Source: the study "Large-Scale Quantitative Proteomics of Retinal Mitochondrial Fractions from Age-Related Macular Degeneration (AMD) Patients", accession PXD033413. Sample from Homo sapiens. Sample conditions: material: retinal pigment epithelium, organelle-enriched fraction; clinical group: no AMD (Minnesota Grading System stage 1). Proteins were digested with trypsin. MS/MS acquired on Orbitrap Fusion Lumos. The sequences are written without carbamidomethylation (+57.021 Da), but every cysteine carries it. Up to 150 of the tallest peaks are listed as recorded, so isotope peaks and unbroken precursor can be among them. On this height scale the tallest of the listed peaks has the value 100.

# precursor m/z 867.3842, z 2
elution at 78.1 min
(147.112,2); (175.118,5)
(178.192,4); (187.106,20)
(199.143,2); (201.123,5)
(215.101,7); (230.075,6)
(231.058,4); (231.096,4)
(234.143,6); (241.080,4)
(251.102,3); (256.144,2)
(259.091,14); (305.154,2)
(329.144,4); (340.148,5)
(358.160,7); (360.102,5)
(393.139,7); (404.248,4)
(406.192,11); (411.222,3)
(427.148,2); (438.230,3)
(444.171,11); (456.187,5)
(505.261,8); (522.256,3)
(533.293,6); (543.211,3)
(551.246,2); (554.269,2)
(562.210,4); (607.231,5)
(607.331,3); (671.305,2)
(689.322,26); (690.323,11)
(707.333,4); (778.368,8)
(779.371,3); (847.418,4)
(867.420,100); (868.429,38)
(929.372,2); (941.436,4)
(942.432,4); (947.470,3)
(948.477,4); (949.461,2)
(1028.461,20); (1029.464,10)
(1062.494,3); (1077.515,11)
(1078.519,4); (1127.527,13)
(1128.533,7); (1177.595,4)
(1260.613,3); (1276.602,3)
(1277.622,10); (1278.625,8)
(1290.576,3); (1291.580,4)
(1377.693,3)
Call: DVNDYVSYAW[+15.9949]VGDSK (confidence 90%)
Formula: C77H108N18O28
Theoretical neutral mass: 1732.7580 Da
Intensity explained: 40%
Cleavages seen: 12 of 14
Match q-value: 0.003
Organism: Homo sapiens
Order not fixed by the main ion series: D1-V2, G12-D13
Matched peaks:
mz,ion
147.112,y1
234.143,y2
406.192,y4
505.261,y5
707.333,y6
778.368,y7
941.436,y8
1028.461,y9
1127.527,y10
1290.576,y11
215.101,b2
329.144,b3
444.171,b4
607.231,b5
689.322,y6-18
427.148,b4-17
187.106,a2
230.075,internal-ND
251.102,internal-SY
393.139,internal-NDY
690.323,y6-18 iso1
779.371,y7 iso1
942.432,y8 iso1
1029.464,y9 iso1
1128.533,y10 iso1
1291.580,y11 iso1